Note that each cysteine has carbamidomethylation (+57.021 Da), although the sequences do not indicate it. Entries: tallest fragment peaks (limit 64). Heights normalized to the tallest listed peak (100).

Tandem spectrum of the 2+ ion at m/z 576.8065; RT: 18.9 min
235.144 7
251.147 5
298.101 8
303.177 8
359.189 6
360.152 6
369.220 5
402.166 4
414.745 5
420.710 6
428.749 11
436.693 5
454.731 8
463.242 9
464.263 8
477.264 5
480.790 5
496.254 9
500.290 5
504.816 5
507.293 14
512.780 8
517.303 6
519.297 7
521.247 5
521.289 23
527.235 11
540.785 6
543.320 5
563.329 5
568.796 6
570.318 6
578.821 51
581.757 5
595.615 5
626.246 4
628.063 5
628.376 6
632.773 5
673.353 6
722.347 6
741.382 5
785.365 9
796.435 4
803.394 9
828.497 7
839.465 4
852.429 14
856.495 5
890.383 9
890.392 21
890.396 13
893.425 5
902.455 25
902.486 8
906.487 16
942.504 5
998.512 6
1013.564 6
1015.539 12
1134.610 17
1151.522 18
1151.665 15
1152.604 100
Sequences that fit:
- HIVEENNGIK (prob. 90%)
Error: +4.3 ppm; Explained intensity: 27%; Backbone bonds with an ion: 5 of 9; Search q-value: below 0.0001; Neutral mass: 1151.598 Da; Order not fixed by the main ion series: E4-N6, N7-G8, I9-K10
Interpreted peaks: 1152.604 is precursor+, 902.455 is y8+, 1015.539 is y9+, 803.394 is y7+, 785.365 is y7-H2O+, 722.347 is b6+, 998.512 is y9-NH3+, 251.147 is b2+, 893.425 is b8+

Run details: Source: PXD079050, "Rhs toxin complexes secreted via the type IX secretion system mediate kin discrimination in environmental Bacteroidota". The sample was prepared from Chryseobacterium nematophagum. Sample details: material: culture supernatant (secreted proteins); genotype: wild type; time: overnight culture; extract: TCA precipitation. For digestion, trypsin was used. Instrument for these spectra: timsTOF HT.